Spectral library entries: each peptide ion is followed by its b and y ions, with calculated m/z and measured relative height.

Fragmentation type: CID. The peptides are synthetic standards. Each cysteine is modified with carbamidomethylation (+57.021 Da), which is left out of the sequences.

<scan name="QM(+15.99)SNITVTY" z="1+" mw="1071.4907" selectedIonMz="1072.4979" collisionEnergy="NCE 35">
<peaks>
<peak mass="363.1333" I="2" annotation="b3"/>
<peak mass="382.1973" I="1" annotation="y3"/>
<peak mass="477.1762" I="4" annotation="b4"/>
<peak mass="483.2449" I="2" annotation="y4"/>
<peak mass="590.2603" I="19" annotation="b5"/>
<peak mass="596.3290" I="2" annotation="y5"/>
<peak mass="691.3079" I="26" annotation="b6"/>
<peak mass="710.3719" I="5" annotation="y6"/>
<peak mass="790.3763" I="100" annotation="b7"/>
<peak mass="797.4039" I="4" annotation="y7"/>
<peak mass="891.4241" I="47" annotation="b8"/>
<peak mass="944.4393" I="1" annotation="y8"/>
</peaks>
</scan>

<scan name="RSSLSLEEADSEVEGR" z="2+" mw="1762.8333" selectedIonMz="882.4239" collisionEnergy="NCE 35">
<peaks>
<peak mass="331.1725" I="1" annotation="b3"/>
<peak mass="361.1830" I="1" annotation="y3"/>
<peak mass="444.2565" I="2" annotation="b4"/>
<peak mass="451.7325" I="1" annotation="b8²⁺"/>
<peak mass="460.2514" I="13" annotation="y4"/>
<peak mass="487.2511" I="1" annotation="b9²⁺"/>
<peak mass="496.2200" I="1" annotation="y9²⁺"/>
<peak mass="531.2885" I="2" annotation="b5"/>
<peak mass="544.7646" I="1" annotation="b10²⁺"/>
<peak mass="560.7413" I="1" annotation="y10²⁺"/>
<peak mass="588.2806" I="1" annotation="b11²⁺"/>
<peak mass="589.2940" I="2" annotation="y5"/>
<peak mass="617.2833" I="1" annotation="y11²⁺"/>
<peak mass="644.3726" I="4" annotation="b6"/>
<peak mass="652.8019" I="1" annotation="b12²⁺"/>
<peak mass="660.7993" I="1" annotation="y12²⁺"/>
<peak mass="676.3260" I="97" annotation="y6"/>
<peak mass="702.3361" I="1" annotation="b13²⁺"/>
<peak mass="717.3414" I="1" annotation="y13²⁺"/>
<peak mass="773.4152" I="20" annotation="b7"/>
<peak mass="791.3530" I="5" annotation="y7"/>
<peak mass="795.3681" I="1" annotation="b15²⁺"/>
<peak mass="804.3734" I="1" annotation="y15²⁺"/>
<peak mass="862.3901" I="16" annotation="y8"/>
<peak mass="902.4578" I="15" annotation="b8"/>
<peak mass="973.4949" I="8" annotation="b9"/>
<peak mass="991.4327" I="17" annotation="y9"/>
<peak mass="1088.5219" I="100" annotation="b10"/>
<peak mass="1120.4753" I="4" annotation="y10"/>
<peak mass="1175.5538" I="3" annotation="b11"/>
<peak mass="1233.5593" I="4" annotation="y11"/>
<peak mass="1304.5964" I="19" annotation="b12"/>
<peak mass="1320.5914" I="5" annotation="y12"/>
<peak mass="1403.6649" I="6" annotation="b13"/>
<peak mass="1433.6754" I="2" annotation="y13"/>
<peak mass="1520.7075" I="4" annotation="y14"/>
<peak mass="1532.7075" I="21" annotation="b14"/>
<peak mass="1589.7289" I="5" annotation="b15"/>
<peak mass="1607.7395" I="8" annotation="y15"/>
</peaks>
</scan>

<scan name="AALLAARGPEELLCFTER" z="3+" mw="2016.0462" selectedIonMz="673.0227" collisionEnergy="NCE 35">
<peaks>
<peak mass="256.1656" I="5" annotation="b3"/>
<peak mass="304.1616" I="6" annotation="y2"/>
<peak mass="334.2161" I="1" annotation="b7²⁺"/>
<peak mass="356.6578" I="10" annotation="y5²⁺"/>
<peak mass="369.2496" I="7" annotation="b4"/>
<peak mass="405.2092" I="12" annotation="y3"/>
<peak mass="411.2532" I="1" annotation="b9²⁺"/>
<peak mass="413.1998" I="9" annotation="y6²⁺"/>
<peak mass="440.2867" I="7" annotation="b5"/>
<peak mass="469.7419" I="2" annotation="y7²⁺"/>
<peak mass="475.7745" I="2" annotation="b10²⁺"/>
<peak mass="511.3239" I="4" annotation="b6"/>
<peak mass="534.2631" I="3" annotation="y8²⁺"/>
<peak mass="540.2958" I="48" annotation="b11²⁺"/>
<peak mass="552.2776" I="22" annotation="y4"/>
<peak mass="596.8379" I="87" annotation="b12²⁺"/>
<peak mass="598.7844" I="2" annotation="y9²⁺"/>
<peak mass="647.3108" I="3" annotation="y10²⁺"/>
<peak mass="653.3799" I="96" annotation="b13²⁺"/>
<peak mass="667.4250" I="9" annotation="b7"/>
<peak mass="712.3083" I="85" annotation="y5"/>
<peak mass="724.4464" I="5" annotation="b8"/>
<peak mass="733.3952" I="26" annotation="b14²⁺"/>
<peak mass="753.8721" I="11" annotation="y12²⁺"/>
<peak mass="789.3907" I="35" annotation="y13²⁺"/>
<peak mass="806.9294" I="16" annotation="b15²⁺"/>
<peak mass="821.4992" I="1" annotation="b9"/>
<peak mass="825.3923" I="100" annotation="y6"/>
<peak mass="857.4532" I="21" annotation="b16²⁺"/>
<peak mass="938.4764" I="21" annotation="y7"/>
<peak mass="950.5418" I="2" annotation="b10"/>
<peak mass="973.5118" I="1" annotation="y17²⁺"/>
<peak mass="1067.5190" I="2" annotation="y8"/>
<peak mass="1079.5844" I="9" annotation="b11"/>
<peak mass="1192.6685" I="8" annotation="b12"/>
<peak mass="1196.5616" I="1" annotation="y9"/>
<peak mass="1293.6144" I="1" annotation="y10"/>
<peak mass="1305.7526" I="4" annotation="b13"/>
<peak mass="1350.6359" I="1" annotation="y11"/>
</peaks>
</scan>

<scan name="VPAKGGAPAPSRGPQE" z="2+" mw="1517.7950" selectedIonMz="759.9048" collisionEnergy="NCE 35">
<peaks>
<peak mass="268.1656" I="2" annotation="b3"/>
<peak mass="276.1190" I="1" annotation="y2"/>
<peak mass="373.1718" I="1" annotation="y3"/>
<peak mass="375.2189" I="1" annotation="b9²⁺"/>
<peak mass="396.2605" I="6" annotation="b4"/>
<peak mass="421.2118" I="1" annotation="y8²⁺"/>
<peak mass="430.1932" I="1" annotation="y4"/>
<peak mass="453.2820" I="3" annotation="b5"/>
<peak mass="467.2613" I="1" annotation="b11²⁺"/>
<peak mass="469.7382" I="1" annotation="y9²⁺"/>
<peak mass="505.2567" I="1" annotation="y10²⁺"/>
<peak mass="510.3035" I="3" annotation="b6"/>
<peak mass="545.3118" I="1" annotation="b12²⁺"/>
<peak mass="562.2782" I="1" annotation="y12²⁺"/>
<peak mass="573.8226" I="1" annotation="b13²⁺"/>
<peak mass="581.3406" I="35" annotation="b7"/>
<peak mass="586.2944" I="1" annotation="y5"/>
<peak mass="622.3489" I="1" annotation="b14²⁺"/>
<peak mass="626.3256" I="23" annotation="y13²⁺"/>
<peak mass="661.8442" I="8" annotation="y14²⁺"/>
<peak mass="673.3264" I="1" annotation="y6"/>
<peak mass="678.3933" I="1" annotation="b8"/>
<peak mass="686.3782" I="13" annotation="b15²⁺"/>
<peak mass="710.3706" I="35" annotation="y15²⁺"/>
<peak mass="749.4304" I="5" annotation="b9"/>
<peak mass="770.3792" I="18" annotation="y7"/>
<peak mass="841.4163" I="3" annotation="y8"/>
<peak mass="846.4832" I="1" annotation="b10"/>
<peak mass="933.5153" I="1" annotation="b11"/>
<peak mass="938.4690" I="100" annotation="y9"/>
<peak mass="1009.5061" I="8" annotation="y10"/>
<peak mass="1066.5276" I="14" annotation="y11"/>
<peak mass="1089.6163" I="3" annotation="b12"/>
<peak mass="1123.5491" I="48" annotation="y12"/>
<peak mass="1146.6378" I="2" annotation="b13"/>
<peak mass="1243.6906" I="1" annotation="b14"/>
<peak mass="1251.6440" I="2" annotation="y13"/>
<peak mass="1322.6812" I="5" annotation="y14"/>
<peak mass="1371.7491" I="1" annotation="b15"/>
<peak mass="1419.7339" I="1" annotation="y15"/>
</peaks>
</scan>

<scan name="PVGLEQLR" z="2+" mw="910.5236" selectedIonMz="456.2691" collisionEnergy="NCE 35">
<peaks>
<peak mass="175.1190" I="2" annotation="y1"/>
<peak mass="197.1284" I="16" annotation="b2"/>
<peak mass="254.1499" I="5" annotation="b3"/>
<peak mass="273.1557" I="1" annotation="y4²⁺"/>
<peak mass="288.2030" I="2" annotation="y2"/>
<peak mass="329.6978" I="1" annotation="y5²⁺"/>
<peak mass="358.2085" I="1" annotation="y6²⁺"/>
<peak mass="367.2340" I="5" annotation="b4"/>
<peak mass="407.7427" I="3" annotation="y7²⁺"/>
<peak mass="416.2616" I="6" annotation="y3"/>
<peak mass="496.2766" I="3" annotation="b5"/>
<peak mass="545.3042" I="18" annotation="y4"/>
<peak mass="624.3351" I="1" annotation="b6"/>
<peak mass="658.3882" I="5" annotation="y5"/>
<peak mass="715.4097" I="100" annotation="y6"/>
<peak mass="737.4192" I="1" annotation="b7"/>
<peak mass="814.4781" I="11" annotation="y7"/>
</peaks>
</scan>

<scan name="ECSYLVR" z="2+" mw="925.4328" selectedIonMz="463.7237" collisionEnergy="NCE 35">
<peaks>
<peak mass="175.1190" I="65" annotation="y1"/>
<peak mass="274.1874" I="89" annotation="y2"/>
<peak mass="290.0805" I="9" annotation="b2"/>
<peak mass="319.1870" I="1" annotation="y5²⁺"/>
<peak mass="377.1125" I="2" annotation="b3"/>
<peak mass="387.2714" I="100" annotation="y3"/>
<peak mass="399.2024" I="4" annotation="y6²⁺"/>
<peak mass="540.1759" I="2" annotation="b4"/>
<peak mass="550.3348" I="25" annotation="y4"/>
<peak mass="637.3668" I="47" annotation="y5"/>
<peak mass="653.2599" I="4" annotation="b5"/>
<peak mass="752.3284" I="3" annotation="b6"/>
<peak mass="797.3975" I="2" annotation="y6"/>
</peaks>
</scan>